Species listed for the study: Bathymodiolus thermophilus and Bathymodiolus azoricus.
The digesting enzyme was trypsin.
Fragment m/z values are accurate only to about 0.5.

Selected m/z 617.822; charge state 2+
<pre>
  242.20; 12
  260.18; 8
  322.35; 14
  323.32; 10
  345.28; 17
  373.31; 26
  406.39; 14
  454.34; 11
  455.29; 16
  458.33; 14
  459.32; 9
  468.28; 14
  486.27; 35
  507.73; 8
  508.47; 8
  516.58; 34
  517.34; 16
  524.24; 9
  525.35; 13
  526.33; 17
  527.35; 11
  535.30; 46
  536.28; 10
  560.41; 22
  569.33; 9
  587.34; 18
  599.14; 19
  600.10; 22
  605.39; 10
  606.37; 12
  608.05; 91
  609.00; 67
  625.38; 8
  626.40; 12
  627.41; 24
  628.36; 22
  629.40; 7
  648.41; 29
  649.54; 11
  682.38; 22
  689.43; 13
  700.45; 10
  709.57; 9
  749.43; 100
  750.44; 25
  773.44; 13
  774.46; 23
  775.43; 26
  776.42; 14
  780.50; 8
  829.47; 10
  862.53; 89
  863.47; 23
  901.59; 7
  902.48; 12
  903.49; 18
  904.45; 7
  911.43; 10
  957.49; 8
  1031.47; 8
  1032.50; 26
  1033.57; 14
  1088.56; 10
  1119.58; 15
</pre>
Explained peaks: [(406.39, "y3 +QMK"), (535.30, "y4 +E"), (648.41, "y5 +L"), (749.43, "y6 +T"), (862.53, "y7 +L"), (1032.50, "y9 +GL"), (1119.58, "y10 +S"), (560.41, "y10 2+"), (260.18, "b3 +DSG"), (373.31, "b4 +L"), (486.27, "b5 +L"), (587.34, "b6 +T"), (700.45, "b7 +L"), (829.47, "b8 +E"), (957.49, "b9 +Q"), (1088.56, "b10 +M"), (507.73, "y9-H2O 2+"), (242.20, "b3-H2O"), (468.28, "b5-H2O"), (569.33, "b6-H2O"), (682.38, "b7-H2O"), (345.28, "a4"), (458.33, "a5"), (536.28, "y4 M+1"), (649.54, "y5 M+1"), (750.44, "y6 M+1"), (863.47, "y7 M+1"), (1033.57, "y9 M+1")]
Peptide call: DSGLLTLEQMK - 0.99
Mods: none
Formula: C52H91N13O19S
Monoisotopic mass: 1233.6275 Da
Explained intensity: 50%
Bonds covered: 10 of 10
Neutral mass: 1233.629 Da
Residues the ladder does not order: none